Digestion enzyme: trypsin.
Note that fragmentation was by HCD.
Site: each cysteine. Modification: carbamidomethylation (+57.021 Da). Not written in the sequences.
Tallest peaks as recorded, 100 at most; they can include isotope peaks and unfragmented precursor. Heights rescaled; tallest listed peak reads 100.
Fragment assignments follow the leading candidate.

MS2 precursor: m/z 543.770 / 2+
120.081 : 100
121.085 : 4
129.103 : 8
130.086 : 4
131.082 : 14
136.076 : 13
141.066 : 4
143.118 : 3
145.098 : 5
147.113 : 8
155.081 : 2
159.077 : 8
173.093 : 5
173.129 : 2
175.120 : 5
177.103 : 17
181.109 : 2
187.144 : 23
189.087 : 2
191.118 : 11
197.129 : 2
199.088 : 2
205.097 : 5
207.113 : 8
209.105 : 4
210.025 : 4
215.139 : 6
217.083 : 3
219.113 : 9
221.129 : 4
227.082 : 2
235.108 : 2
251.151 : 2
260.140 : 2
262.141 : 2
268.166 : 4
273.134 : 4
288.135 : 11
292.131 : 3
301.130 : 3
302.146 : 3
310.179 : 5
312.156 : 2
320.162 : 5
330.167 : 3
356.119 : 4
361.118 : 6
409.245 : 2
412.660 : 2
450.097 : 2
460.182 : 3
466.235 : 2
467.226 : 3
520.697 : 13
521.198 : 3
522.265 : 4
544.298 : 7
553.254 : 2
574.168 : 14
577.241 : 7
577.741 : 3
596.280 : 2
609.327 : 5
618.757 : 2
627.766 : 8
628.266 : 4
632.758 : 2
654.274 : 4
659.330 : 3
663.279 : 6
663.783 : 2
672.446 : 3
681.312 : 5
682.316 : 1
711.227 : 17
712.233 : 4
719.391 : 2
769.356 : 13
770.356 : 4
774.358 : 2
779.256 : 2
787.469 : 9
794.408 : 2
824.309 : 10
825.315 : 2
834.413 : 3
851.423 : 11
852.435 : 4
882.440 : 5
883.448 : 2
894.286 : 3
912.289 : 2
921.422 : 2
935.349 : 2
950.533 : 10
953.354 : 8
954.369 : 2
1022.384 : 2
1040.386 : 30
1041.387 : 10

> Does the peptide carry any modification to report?
The answer is no.

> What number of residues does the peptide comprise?
9 residues long.

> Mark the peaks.
y1 at 147.113, y2 at 310.179, y3 at 409.245, y5 at 609.327, y6 at 769.356, y7 at 882.440, b2 at 205.097, y1-18 at 129.103, y1-17 at 130.086, a2 at 177.103, int CAE at 361.118, imm(F) at 120.081, imm(Y) at 136.076, imm(F)+i at 121.085, y6+i at 770.356, y7+i at 883.448

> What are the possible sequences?
GFICAEVYK
Posterior probability: 99%

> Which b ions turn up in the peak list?
b2.